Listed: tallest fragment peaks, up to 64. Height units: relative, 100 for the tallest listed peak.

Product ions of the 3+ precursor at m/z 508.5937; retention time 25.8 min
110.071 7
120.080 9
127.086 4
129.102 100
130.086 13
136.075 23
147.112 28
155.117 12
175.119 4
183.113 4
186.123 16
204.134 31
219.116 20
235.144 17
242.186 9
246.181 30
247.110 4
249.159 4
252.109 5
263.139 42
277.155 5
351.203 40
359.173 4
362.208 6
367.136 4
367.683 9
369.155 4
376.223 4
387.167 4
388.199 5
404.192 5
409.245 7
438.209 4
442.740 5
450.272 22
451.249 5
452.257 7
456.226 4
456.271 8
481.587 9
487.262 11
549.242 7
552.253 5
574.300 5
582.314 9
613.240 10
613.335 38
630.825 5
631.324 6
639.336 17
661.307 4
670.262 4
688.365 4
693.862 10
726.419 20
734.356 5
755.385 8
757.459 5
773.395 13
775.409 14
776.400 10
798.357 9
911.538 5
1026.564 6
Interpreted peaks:
147.112 y1
204.134 y2
351.203 y3
450.272 y4
613.335 y5
726.419 y6
911.538 y8
456.271 y8^2+
1026.564 y9
582.314 y10^2+
639.336 y11^2+
247.110 b2
613.240 b5
670.262 b6
798.357 b7
456.226 b8^2+
129.102 y1-H2O
130.086 y1-NH3
186.123 y2-H2O
630.825 y11-NH3^2+
183.113 b2-CH4SO
549.242 b5-CH4SO
734.356 b7-CH4SO
219.116 a2
487.262 parent-CH4SO^3+
235.144 int(YV-CO)
242.186 int(KI)
249.159 int(IY-CO)
252.109 int(NH)
263.139 int(YV)
277.155 int(IY)
367.136 int(NHD)
376.223 int(IYV)
438.209 int(HDGK)
110.071 imm. H
120.080 imm. F
136.075 imm. Y
631.324 y11-NH3^2+ isotope
Ranked matches:
#1 M(ox)VNHDGKIYVFGK - 99%
Mods: oxidation on M1
Molecular formula: C69H106N18O19S
Monoisotopic mass: 1522.7602 Da
Precursor error: -0.6 ppm
Intensity explained: 74%
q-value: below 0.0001
Neutral mass: 1522.759 Da
Residues the ladder does not order: M1-V2

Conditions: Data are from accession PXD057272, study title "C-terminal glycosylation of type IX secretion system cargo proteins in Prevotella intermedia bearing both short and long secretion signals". Organism of origin: Prevotella intermedia ATCC 25611 = DSM 20706. Sample conditions: strain: ATCC 25611; medium: brain-heart infusion and tryptic soy broth with hemin, vitamin K and cysteine; time: 24 h growth. Digestion enzyme: trypsin. Spectra were acquired on Orbitrap Fusion Lumos.